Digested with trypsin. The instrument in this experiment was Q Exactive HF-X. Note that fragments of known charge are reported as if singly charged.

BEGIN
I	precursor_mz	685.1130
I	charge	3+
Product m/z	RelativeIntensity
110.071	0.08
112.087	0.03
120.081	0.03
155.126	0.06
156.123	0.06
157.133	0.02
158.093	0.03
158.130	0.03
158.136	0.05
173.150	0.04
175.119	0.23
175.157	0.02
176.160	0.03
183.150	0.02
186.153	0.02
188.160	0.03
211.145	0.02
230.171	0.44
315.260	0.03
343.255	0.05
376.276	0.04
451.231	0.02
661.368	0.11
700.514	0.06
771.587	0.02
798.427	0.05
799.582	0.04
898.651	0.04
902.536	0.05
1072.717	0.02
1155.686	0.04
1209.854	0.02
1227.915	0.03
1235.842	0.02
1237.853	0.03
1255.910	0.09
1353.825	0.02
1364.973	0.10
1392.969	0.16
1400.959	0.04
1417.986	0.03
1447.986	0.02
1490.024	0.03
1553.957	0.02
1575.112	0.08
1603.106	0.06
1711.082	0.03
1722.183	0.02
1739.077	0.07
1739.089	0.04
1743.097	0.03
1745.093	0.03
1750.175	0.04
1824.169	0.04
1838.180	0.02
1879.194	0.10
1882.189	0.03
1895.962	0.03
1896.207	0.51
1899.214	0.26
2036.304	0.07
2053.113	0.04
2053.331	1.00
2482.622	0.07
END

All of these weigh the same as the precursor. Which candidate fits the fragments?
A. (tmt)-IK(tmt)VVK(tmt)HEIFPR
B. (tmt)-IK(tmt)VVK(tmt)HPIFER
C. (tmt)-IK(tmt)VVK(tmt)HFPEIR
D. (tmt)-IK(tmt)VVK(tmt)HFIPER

(tmt)-IK(tmt)VVK(tmt)HPIFER, labeled B. b and y ion matches: 13 for A, 16 for B, 13 for C and 14 for D.

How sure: 99%
Peak labels:
y(1): 175.12
y(3): 451.23
y(5): 661.37
y(6): 798.43
y(7): 1155.69
y(9): 1353.83
y(10): 1711.08
b(1): 343.26
b(2): 700.51
b(3): 799.58
b(4): 898.65
b(5): 1255.91
b(6): 1392.97
b(7): 1490.02
b(8): 1603.11
b(9): 1750.18
y(1)-NH3: 158.09
a(1): 315.26
a(3): 771.59
a(5): 1227.92
a(6): 1364.97
a(8): 1575.11
a(9): 1722.18
precursor: 2053.33
Imm-H: 110.07
Imm-R-NH3: 112.09
Imm-F: 120.08
whole tag: 230.17